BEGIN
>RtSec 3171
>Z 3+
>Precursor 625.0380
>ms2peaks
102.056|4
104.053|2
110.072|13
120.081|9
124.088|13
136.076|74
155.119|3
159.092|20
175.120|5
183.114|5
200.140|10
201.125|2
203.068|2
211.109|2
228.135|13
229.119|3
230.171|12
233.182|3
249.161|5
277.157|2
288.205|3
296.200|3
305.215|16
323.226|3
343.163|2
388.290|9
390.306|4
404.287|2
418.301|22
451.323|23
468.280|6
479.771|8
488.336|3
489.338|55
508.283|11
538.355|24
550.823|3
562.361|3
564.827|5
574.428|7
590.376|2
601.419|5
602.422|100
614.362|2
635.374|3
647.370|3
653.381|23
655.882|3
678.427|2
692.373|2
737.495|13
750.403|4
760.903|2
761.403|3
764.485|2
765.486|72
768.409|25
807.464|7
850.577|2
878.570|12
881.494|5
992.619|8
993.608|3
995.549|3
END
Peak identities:
451.32 y1
538.36 y2
653.38 y3
768.41 y4
881.49 y5
418.30 b1
489.34 b2
602.42 b3
765.49 b4
878.57 b5
992.62 b6
635.37 y3-18
750.40 y4-18
390.31 a1
574.43 a3
737.50 a4
850.58 a5
200.14 internal LN-28
201.13 internal LD-28
203.07 internal DS
228.14 internal LN
229.12 internal LD
249.16 internal LY-28
277.16 internal LY
343.16 internal NLD
136.08 Imm-Y
305.22 intact tag
Leading candidate: [+304.2071]-LALYLNLDDSK[+304.2071]
Certainty: 99%
Mods: a TMTpro tag on the N-terminus and a TMTpro tag on K11 | Chemical formula: C73[13C]14H143N15[15N]4O25 | Backbone bonds with an ion: 10 of 10 | Observed mass: 1872.092 Da

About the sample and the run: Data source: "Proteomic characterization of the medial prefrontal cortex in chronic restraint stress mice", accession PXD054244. This one is from Mus musculus. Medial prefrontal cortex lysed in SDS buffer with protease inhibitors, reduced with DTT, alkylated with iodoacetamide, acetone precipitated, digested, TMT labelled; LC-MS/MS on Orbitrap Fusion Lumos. Experimental condition: material: medial prefrontal cortex. The peptides come from proteins digested with trypsin. Spectra from Orbitrap Fusion Lumos.